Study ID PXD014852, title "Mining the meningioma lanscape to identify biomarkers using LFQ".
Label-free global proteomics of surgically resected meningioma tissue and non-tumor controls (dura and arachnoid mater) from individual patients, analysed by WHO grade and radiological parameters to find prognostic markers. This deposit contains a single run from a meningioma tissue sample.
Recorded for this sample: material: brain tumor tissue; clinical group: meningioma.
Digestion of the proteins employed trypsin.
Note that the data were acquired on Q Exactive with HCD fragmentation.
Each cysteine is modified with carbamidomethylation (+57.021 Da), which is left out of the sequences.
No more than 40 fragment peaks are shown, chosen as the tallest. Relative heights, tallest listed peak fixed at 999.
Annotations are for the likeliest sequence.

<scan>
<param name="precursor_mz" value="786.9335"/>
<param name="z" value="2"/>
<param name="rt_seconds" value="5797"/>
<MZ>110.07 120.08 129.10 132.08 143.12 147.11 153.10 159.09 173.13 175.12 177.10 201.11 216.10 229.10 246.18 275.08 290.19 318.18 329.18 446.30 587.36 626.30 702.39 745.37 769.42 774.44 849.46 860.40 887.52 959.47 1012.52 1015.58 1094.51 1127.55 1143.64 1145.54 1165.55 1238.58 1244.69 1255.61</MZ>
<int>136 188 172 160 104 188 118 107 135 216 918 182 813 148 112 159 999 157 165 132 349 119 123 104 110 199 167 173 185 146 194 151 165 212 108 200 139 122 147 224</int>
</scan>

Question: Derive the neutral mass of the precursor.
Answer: 1571.852 Da [(m/z − 1.00728) × 2].

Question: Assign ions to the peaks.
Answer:
147.11  y1 +K
246.18  y2 +V
446.30  y4 +SI
774.44  y7 +EQA
887.52  y8 +L
1015.58  y9 +Q
1143.64  y10 +Q
1244.69  y11 +T
216.10  b2 +TN
329.18  b3 +L
129.10  y1-H2O

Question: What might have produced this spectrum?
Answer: TNLTQQLEQASIVK (prob. 99%)

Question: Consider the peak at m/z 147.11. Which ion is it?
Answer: The signal at m/z 147.11 corresponds to y1, namely the last residue (K), charge 1+.